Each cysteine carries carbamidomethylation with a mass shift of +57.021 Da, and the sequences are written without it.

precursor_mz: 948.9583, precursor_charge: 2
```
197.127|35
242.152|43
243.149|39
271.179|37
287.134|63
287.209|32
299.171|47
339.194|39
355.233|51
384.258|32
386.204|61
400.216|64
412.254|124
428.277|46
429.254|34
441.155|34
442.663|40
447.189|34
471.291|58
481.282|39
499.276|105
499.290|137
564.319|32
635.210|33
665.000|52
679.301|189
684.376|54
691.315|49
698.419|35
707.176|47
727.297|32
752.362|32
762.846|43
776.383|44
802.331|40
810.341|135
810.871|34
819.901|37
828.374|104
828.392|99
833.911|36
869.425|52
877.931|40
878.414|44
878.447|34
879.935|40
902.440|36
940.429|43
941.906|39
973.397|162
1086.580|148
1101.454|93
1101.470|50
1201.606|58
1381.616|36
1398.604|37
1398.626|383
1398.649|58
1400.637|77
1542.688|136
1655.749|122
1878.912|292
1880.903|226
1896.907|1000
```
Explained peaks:
b3: 242.152
b4: 355.233
a5: 384.258
b5: 412.254
a6: 471.291
b6-H2O: 481.282
b6: 499.290
y5: 679.301
y11-NH3++: 691.315
y13-H2O++: 762.846
y6: 810.341
y14++: 828.392
y15-NH3++: 869.425
y15++: 877.931
parent-NH3++: 940.429
y7: 973.397
y8: 1101.470
b12-NH3: 1201.606
y11-NH3: 1381.616
y11: 1398.626
y13: 1542.688
y14: 1655.749
parent: 1896.907
Putative peptide: AAVIGSPSLQYMNQMMR (very strong, 99%)
Modifications: none
Formula: C80H133N23O24S3
Monoisotopic mass: 1895.9056 Da
Error: -1.9 ppm
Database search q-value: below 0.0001
Protein: Multimodular transpeptidase-transglycosylase PbpX (pbpX, A0A0H3C6C5)
Residues: 508-524
Taxon: Caulobacter vibrioides
Precursor neutral mass: 1895.902 Da

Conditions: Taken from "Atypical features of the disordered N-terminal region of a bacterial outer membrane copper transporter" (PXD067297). Sampled organism(s): Caulobacter vibrioides NA1000. Sample conditions: strain: NA1000; medium: PYE. Proteolytic enzyme: trypsin. The measurements were made on timsTOF Pro.